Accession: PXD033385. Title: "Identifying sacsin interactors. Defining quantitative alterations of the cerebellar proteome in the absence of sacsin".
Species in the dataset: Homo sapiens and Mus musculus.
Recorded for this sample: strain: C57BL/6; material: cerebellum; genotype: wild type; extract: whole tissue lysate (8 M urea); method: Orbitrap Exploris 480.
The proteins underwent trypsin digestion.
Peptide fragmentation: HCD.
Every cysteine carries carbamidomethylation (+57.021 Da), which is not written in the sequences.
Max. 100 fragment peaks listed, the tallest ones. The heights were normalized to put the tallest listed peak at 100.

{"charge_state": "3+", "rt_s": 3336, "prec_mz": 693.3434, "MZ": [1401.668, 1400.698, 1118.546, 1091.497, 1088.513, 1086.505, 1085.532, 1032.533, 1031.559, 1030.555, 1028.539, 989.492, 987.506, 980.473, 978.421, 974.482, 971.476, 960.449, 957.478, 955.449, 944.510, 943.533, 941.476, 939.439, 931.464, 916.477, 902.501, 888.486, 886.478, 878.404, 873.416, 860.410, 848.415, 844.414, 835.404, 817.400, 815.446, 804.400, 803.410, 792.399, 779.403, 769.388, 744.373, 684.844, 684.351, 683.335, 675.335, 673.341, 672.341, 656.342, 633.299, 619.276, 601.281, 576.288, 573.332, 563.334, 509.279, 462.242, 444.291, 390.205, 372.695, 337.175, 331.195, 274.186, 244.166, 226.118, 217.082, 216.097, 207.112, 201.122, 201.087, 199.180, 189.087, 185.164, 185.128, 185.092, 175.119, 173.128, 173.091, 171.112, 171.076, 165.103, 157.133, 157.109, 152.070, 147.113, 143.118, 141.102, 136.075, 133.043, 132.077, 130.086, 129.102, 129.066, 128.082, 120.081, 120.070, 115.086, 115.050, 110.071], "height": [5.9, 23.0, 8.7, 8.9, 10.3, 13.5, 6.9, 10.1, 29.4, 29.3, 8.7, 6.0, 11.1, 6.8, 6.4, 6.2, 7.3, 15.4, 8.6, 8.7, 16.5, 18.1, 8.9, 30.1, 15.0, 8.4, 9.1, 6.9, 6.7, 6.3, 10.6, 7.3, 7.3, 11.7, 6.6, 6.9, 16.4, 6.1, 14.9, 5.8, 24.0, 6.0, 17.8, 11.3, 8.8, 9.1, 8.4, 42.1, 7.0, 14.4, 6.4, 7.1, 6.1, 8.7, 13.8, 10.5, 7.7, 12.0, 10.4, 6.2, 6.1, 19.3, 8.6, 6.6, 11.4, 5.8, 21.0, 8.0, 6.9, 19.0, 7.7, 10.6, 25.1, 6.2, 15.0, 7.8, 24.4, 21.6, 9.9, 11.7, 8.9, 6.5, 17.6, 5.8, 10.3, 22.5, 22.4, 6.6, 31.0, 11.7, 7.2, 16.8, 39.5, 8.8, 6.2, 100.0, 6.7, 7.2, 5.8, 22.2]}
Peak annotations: 175.119 = y1 | 390.205 = y3 | 576.288 = y4 | 673.341 = y5 | 337.175 = y5++ | 744.373 = y6 | 372.695 = y6++ | 873.416 = y7 | 960.449 = y8 | 1091.497 = y9 | 1400.698 = y12 | 769.388 = y13++ | 931.464 = y16++ | 217.082 = b2 | 987.506 = b9 | 1118.546 = b10 | 157.109 = y1-H2O | 817.400 = y14-NH3++ | 189.087 = a2 | 462.242 = PNLH internal | 110.071 = immonium H
Interpretation: SEPNLHPVLMSEAPWNTR - near certain, 99%
Calculated mass: 2077.0051 Da
Cleavages seen: 11 of 17
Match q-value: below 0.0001
Residues the ladder does not order: S1-E2, P3-L5, P7-L9, N16-T17